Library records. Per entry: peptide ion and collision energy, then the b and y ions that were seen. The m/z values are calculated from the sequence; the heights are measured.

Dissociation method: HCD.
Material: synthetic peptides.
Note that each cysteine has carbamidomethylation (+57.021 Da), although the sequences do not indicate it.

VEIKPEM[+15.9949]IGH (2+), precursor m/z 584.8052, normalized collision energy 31
156.08:54 y1; 213.10:27 y2; 229.12:81 b2; 326.18:7 y3;
342.20:13 b3; 350.16:5 y6^2; 414.21:16 y7^2; 422.22:2 b7^2;
470.30:2 b4; 470.75:25 y8^2; 473.22:6 y4; 535.27:11 y9^2;
602.26:3 y5; 696.39:1 b6; 699.31:100 y6; 827.41:21 y7;
843.43:4 b7; 940.49:15 y8; 956.51:4 b8; 1013.53:10 b9;
1069.53:2 y9

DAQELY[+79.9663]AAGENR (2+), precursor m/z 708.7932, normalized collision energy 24
175.12:5 y1; 187.07:16 b2; 289.16:15 y2; 315.13:28 b3;
418.20:10 y3; 444.17:42 b4; 475.23:56 y4; 487.21:10 y8^2;
546.26:33 y5; 551.73:5 y9^2; 557.26:21 b5; 615.76:40 y10^2;
617.30:55 y6; 651.28:1 y11^2; 800.29:14 b6; 860.33:100 y7;
871.32:12 b7; 942.36:13 b8; 973.41:71 y8; 999.38:3 b9;
1102.46:39 y9

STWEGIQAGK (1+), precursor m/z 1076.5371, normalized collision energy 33
147.11:5 y1; 204.13:14 y2; 275.17:41 y3; 375.17:17 b3;
403.23:100 y4; 504.21:16 b4; 516.31:28 y5; 561.23:61 b5;
573.34:90 y6; 674.31:30 b6; 702.38:49 y7; 802.37:10 b7;
873.41:19 b8; 888.46:35 y8

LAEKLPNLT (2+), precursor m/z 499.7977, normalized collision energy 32
120.07:54 y1; 185.13:55 b2; 233.15:12 y2; 314.17:10 b3;
326.71:4 b6^2; 383.73:15 b7^2; 440.27:4 b8^2; 442.27:43 b4;
444.25:76 y4; 555.35:59 b5; 557.33:16 y5; 652.40:6 b6;
685.42:11 y6; 766.45:100 b7; 814.47:41 y7; 879.53:11 b8;
885.50:37 y8

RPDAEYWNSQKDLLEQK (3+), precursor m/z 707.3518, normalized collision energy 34
147.11:37 y1; 254.16:21 b2; 259.15:5 y4^2; 275.17:27 y2;
369.19:46 b3; 404.21:14 y3; 437.26:5 y7^2; 440.23:11 b4;
459.71:9 b7^2; 516.73:6 b8^2; 517.30:15 y4; 544.80:8 y9^2;
560.25:10 b9^2; 569.27:72 b5; 601.82:3 y10^2; 624.28:2 b10^2;
630.38:15 y5; 688.32:3 b11^2; 694.86:1 y11^2; 732.33:100 b6;
745.41:28 y6; 745.84:47 b12^2; 802.38:18 b13^2; 858.92:4 b14^2;
873.50:19 y7; 876.43:2 y14^2; 918.41:43 b7; 923.44:4 b15^2;
987.47:4 b16^2; 1001.56:3 y8; 1032.45:26 b8; 1088.59:10 y9;
1119.49:13 b9; 1202.64:7 y10; 1247.54:21 b10; 1375.64:2 b11;
1490.67:2 b12

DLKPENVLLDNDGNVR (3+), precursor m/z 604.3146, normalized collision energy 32
175.12:15 y1; 229.12:34 b2; 274.19:6 y2; 337.66:1 y6^2;
349.18:9 b6^2; 357.21:4 b3; 388.23:3 y3; 398.71:6 b7^2;
445.25:63 y4; 451.72:1 y8^2; 560.28:25 y5; 569.31:9 b10^2;
583.31:6 b5; 674.32:57 y6; 679.34:1 y12^2; 683.85:8 b12^2;
697.35:61 b6; 789.35:100 y7; 791.91:1 y14^2; 796.42:78 b7;
818.91:2 b15^2; 902.43:84 y8; 909.50:21 b8; 1015.52:13 y9;
1137.61:1 b10

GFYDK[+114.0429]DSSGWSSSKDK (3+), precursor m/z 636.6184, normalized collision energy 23
147.11:3 y1; 205.10:11 b2; 326.17:2 y6^2; 368.16:3 b3;
419.21:3 y7^2; 447.72:3 y8^2; 483.19:2 b4; 534.75:7 y10^2;
564.30:5 y5; 651.33:15 y6; 713.33:14 y12^2; 725.33:2 b5;
770.85:43 y13^2; 823.86:3 b14^2; 837.41:3 y7; 840.35:2 b6;
852.38:100 y14^2; 881.37:4 b15^2; 894.43:3 y8; 1071.44:4 b9

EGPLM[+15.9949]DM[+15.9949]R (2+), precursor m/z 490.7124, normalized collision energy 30
175.12:12 y1; 187.07:4 b2; 284.12:4 b3; 292.61:2 y4^2;
322.15:61 y2; 349.15:2 y5^2; 397.68:100 y6^2; 426.19:23 y7^2;
437.18:64 y3; 584.22:84 y4; 697.30:29 y5; 794.35:9 y6;
851.38:1 y7

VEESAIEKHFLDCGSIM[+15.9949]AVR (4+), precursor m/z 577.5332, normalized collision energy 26
175.12:7 y1; 229.12:39 b2; 246.63:7 y4^2; 274.19:10 y2;
303.18:23 y5^2; 345.22:41 y3; 346.69:2 y6^2; 358.16:7 b3;
455.22:2 y8^2; 492.26:100 y4; 512.26:3 b9^2; 516.23:6 b5;
539.25:2 b14^3; 568.26:7 b15^3; 585.79:6 b10^2; 605.34:22 y5;
629.31:8 b6; 650.66:2 y17^3; 692.38:7 y6; 693.67:22 y18^3;
699.85:11 b12^2; 736.69:15 y19^3; 749.40:11 y7; 808.37:16 b14^2;
839.91:2 y14^2; 851.89:45 b15^2; 896.45:6 y15^2; 908.43:8 b16^2;
909.43:8 y8; 1024.46:2 y9